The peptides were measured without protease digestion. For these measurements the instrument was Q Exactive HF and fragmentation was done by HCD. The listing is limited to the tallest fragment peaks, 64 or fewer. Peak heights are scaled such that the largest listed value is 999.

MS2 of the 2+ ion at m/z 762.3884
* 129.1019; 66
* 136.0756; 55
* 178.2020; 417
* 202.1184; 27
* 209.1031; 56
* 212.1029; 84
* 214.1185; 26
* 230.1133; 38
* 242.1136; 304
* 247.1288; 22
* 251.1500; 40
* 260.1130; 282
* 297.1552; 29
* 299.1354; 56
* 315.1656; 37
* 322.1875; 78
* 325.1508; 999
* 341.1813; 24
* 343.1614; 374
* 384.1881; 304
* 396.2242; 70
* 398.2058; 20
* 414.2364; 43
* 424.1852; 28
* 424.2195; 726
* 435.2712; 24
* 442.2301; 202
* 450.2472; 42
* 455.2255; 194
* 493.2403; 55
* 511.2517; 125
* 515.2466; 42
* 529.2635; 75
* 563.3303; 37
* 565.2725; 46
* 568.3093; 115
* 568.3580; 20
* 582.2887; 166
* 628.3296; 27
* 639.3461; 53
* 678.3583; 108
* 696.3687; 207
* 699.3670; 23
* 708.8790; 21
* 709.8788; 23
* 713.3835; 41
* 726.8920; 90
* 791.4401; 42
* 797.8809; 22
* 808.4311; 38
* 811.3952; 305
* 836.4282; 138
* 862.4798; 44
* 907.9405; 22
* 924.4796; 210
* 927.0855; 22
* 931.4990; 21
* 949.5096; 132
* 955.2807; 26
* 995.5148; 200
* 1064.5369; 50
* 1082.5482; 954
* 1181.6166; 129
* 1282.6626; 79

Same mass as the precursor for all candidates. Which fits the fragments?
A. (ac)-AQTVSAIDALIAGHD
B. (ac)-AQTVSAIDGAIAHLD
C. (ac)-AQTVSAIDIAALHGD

Candidate B: (ac)-AQTVSAIDGAIAHLD. For the b and y ions, the match counts are 12 for A, 17 for B and 12 for C.

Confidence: secure
Fragment annotation:
202.12 internal QT-CO
209.10 internal AH
212.10 internal QT-H2O
214.12 a2+
230.11 internal QT
242.11 b2+
247.13 y2+
251.15 internal HL
315.17 a3+
322.19 internal IAH
325.15 b3-H2O+
343.16 b3+
384.19 y3+
414.24 a4+
424.22 b4-H2O+
435.27 internal IAHL
442.23 b4+
455.23 y4+
511.25 b5-H2O+
529.26 b5+
568.31 y5+
582.29 b6-H2O+
639.35 y6+
678.36 y7-H2O+
696.37 y7+
713.38 b7+
811.40 y8+
924.48 y9+
995.51 y10+
1064.54 y11-H2O+
1082.55 y11+
1181.62 y12+
1282.66 y13+